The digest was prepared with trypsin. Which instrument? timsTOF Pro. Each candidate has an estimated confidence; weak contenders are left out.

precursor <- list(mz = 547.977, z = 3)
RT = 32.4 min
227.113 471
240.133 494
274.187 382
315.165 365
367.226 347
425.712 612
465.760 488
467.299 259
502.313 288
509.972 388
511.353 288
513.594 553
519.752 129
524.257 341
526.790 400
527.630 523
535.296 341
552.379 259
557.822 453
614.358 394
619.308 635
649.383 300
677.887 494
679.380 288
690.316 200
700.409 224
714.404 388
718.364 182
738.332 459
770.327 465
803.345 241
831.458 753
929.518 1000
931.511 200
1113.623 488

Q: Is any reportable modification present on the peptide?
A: No, nothing to report.

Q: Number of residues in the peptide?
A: 15 residues long.

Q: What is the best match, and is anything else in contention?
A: DKTAIGKPLVSEEVR (prob. 0.99)

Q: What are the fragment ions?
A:
274.187 → y2
619.308 → y5
718.364 → y6
831.458 → y7
1113.623 → y10
649.383 → y12²⁺
714.404 → b7